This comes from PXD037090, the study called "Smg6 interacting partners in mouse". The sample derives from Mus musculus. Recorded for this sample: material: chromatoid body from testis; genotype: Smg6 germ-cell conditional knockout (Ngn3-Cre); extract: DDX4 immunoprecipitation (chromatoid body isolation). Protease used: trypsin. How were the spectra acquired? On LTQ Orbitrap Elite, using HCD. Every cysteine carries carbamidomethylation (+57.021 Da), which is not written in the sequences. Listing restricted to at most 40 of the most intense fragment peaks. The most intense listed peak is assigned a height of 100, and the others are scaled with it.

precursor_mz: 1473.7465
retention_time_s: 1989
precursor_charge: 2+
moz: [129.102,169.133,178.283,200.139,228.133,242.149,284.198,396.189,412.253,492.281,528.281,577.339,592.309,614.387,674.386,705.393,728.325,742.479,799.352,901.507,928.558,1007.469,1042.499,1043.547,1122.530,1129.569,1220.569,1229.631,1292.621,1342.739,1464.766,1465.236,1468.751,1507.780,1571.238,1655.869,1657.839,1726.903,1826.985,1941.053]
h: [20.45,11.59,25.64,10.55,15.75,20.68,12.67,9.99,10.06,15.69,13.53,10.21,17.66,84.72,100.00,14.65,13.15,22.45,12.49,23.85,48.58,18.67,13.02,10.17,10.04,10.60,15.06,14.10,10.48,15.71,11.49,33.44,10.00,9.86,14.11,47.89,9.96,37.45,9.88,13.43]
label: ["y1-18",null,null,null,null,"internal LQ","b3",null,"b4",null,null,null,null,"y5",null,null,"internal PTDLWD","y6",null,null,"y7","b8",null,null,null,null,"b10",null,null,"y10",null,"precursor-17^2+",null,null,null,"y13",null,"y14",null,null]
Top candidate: GILQYDMWNVAPTDLWDWKPLKEK
Conf.: good, 90%
Modifications: none
Elemental formula: C139H204N32O37S
Intensity explained: 48%
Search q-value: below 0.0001